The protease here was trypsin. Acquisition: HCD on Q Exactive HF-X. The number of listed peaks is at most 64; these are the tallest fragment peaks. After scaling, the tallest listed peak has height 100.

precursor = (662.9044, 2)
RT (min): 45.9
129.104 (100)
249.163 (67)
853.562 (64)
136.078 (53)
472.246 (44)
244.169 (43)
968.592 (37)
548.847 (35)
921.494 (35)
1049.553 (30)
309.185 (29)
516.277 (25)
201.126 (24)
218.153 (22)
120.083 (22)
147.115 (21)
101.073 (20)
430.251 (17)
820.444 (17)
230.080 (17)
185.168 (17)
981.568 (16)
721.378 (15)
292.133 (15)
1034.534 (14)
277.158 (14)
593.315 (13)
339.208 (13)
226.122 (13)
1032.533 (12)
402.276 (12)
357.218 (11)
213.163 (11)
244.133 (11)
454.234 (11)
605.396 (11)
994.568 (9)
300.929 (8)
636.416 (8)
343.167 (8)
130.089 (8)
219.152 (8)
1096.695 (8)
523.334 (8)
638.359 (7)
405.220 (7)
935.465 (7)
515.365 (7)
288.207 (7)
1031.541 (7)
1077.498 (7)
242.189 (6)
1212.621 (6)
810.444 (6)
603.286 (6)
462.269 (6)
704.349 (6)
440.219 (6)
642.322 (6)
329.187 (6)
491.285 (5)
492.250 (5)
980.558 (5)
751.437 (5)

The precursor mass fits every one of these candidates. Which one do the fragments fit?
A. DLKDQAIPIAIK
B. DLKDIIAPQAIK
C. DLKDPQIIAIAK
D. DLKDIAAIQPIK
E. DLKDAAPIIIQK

The answer is C, DLKDPQIIAIAK. b and y ions with a match: 7 for A, 7 for B, 12 for C, 6 for D and 6 for E.

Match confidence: 99%
Assigned peaks: 101.07 imm. Q, 129.10 y1-H2O, 130.09 y1-NH3, 147.12 y1, 201.13 a2, 218.15 y2, 339.21 b3-H2O, 357.22 b3, 402.28 y4, 454.23 b4-H2O, 462.27 b8²⁺, 472.25 b4, 515.37 y5, 523.33 int(PQIIA), 548.85 y10²⁺, 605.40 y11²⁺, 636.42 int(PQIIAI), 810.44 b7, 853.56 y8, 968.59 y9, 994.57 b9, 1096.70 y10
Likely co-fragmented peptide: LYQTVQYWPK (2+, m/z 663.36): 244.17 y2, 277.16 b2, 405.22 b3, 430.25 y3, 593.32 y4, 721.38 y5, 820.44 y6, 921.49 y7, 1049.55 y8, 1212.62 y9